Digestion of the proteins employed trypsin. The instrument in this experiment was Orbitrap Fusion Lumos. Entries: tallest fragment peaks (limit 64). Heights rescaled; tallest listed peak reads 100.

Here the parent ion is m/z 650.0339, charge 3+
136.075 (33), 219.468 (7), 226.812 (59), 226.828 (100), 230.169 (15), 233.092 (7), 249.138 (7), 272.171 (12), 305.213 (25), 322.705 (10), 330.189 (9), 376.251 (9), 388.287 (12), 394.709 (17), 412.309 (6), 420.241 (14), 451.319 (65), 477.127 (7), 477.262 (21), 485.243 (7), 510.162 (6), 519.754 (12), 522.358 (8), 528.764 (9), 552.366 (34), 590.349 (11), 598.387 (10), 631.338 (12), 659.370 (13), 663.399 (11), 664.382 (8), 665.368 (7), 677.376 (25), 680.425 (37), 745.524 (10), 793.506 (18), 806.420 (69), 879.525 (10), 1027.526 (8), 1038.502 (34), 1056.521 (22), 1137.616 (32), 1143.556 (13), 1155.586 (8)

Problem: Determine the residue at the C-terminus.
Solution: Lysine, i.e. K.

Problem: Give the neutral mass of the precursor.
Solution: Applying (m/z − 1.00728) × 3 yields 1947.080 Da.

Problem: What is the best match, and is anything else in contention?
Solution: (+304.21)-GDLSEYSVIQTK(+304.21) (firm, 99%)

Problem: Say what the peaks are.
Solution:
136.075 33 Imm-Y
219.468 7 ?
226.812 59 ?
226.828 100 ?
230.169 15 ?
233.092 7 ?
249.138 7 ?
272.171 12 ?
305.213 25 whole tag
322.705 10 ?
330.189 9 ?
376.251 9 ?
388.287 12 ?
394.709 17 ?
412.309 6 ?
420.241 14 ?
451.319 65 y1
477.127 7 ?
477.262 21 b2
485.243 7 ?
510.162 6 ?
519.754 12 ?
522.358 8 ?
528.764 9 ?
552.366 34 y2
590.349 11 b3
598.387 10 ?
631.338 12 ?
659.370 13 b4-H2O
663.399 11 y3-NH3
664.382 8 ?
665.368 7 ?
677.376 25 b4
680.425 37 y3
745.524 10 ?
793.506 18 y4
806.420 69 b5
879.525 10 ?
1027.526 8 ?
1038.502 34 b7-H2O
1056.521 22 b7
1137.616 32 ?
1143.556 13 ?
1155.586 8 b8